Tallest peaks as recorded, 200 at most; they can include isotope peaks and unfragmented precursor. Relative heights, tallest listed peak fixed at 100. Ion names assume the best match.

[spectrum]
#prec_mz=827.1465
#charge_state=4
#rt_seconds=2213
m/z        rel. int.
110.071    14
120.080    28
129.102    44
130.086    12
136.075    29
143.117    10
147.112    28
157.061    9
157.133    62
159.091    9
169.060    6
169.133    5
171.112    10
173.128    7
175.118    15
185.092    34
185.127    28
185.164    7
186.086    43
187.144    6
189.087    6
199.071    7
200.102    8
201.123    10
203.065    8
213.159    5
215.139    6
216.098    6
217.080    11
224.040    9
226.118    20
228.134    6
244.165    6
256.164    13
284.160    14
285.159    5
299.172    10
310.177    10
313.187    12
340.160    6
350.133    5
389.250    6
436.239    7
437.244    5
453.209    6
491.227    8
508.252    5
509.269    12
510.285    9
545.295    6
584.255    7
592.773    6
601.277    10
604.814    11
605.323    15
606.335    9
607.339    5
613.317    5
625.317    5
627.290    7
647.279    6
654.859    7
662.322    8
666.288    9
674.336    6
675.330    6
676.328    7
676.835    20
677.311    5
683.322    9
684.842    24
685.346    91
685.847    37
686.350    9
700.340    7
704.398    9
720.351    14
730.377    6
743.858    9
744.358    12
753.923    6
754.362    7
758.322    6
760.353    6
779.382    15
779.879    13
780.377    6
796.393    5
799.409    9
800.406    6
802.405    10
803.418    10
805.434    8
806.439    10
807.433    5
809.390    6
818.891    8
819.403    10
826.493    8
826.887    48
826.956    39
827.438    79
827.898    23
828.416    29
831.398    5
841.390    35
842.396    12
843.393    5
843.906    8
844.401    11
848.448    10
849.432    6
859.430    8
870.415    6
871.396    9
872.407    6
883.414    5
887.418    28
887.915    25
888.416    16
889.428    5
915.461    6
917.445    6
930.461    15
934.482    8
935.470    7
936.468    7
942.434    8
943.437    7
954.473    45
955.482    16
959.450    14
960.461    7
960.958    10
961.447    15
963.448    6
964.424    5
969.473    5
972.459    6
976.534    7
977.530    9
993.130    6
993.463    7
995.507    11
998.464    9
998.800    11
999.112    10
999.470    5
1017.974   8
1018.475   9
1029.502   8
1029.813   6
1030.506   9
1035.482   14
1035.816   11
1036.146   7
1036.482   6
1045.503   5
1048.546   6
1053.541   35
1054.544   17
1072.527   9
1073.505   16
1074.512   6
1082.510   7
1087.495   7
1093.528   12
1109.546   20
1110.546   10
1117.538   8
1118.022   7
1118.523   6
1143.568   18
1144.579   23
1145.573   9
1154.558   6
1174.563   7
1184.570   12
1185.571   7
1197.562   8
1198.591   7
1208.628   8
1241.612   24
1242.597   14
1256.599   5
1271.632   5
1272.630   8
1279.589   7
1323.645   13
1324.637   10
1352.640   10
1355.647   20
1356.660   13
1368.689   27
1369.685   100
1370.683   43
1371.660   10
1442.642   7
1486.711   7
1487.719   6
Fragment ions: 110.071 [H immonium], 120.080 [F immonium], 129.102 [y1-H2O], 130.086 [y1-NH3], 136.075 [Y immonium], 147.112 [y1], 157.133 [a2], 185.127 [b2], 313.187 [b3], 340.160 [int. TTH], 350.133 [int. AYD], 389.250 [y3], 604.814 [y10++], 605.323 [y5], 662.322 [y11++], 684.842 [b13-NH3++], 720.351 [y6], 743.858 [y12++], 744.358 [y12++ 13C], 779.382 [y13++], 779.879 [y13++ 13C], 780.377 [y13++ 13C2], 796.393 [b8], 809.390 [y28++++], 843.906 [y14++], 844.401 [y14++ 13C], 848.448 [y7], 887.418 [y15++], 887.915 [y15++ 13C], 888.416 [y15++ 13C2], 942.434 [b9-NH3], 943.437 [b9-NH3 13C], 959.450 [b9], 960.461 [b9 13C], 960.958 [y16++], 969.473 [y25+++], 995.507 [y8], 998.464 [y26+++], 998.800 [y26+++ 13C], 1017.974 [y17++], 1018.475 [y17++ 13C], 1072.527 [b10], 1073.505 [y18-NH3++], 1109.546 [y9], 1110.546 [y9 13C], 1117.538 [y19++], 1143.568 [b11], 1144.579 [b11 13C], 1145.573 [b11 13C2], 1208.628 [y10], 1271.632 [b12], 1323.645 [y11], 1324.637 [y11 13C], 1486.711 [y12], 1487.719 [y12 13C]
Sequences that fit: {"ALQSGTTHYLAQNFSEAYDVNFKDSENKK": 0.99}
Mods: none
Chemical formula: C145H217N39O50
Theoretical neutral mass: 3304.5636 Da
Precursor error: -2.0 ppm
Cleavages seen: 23 of 28
Precursor neutral mass: 3304.557 Da

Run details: Protein cleavage by trypsin. How were the spectra acquired? On Orbitrap Exploris 480, using HCD.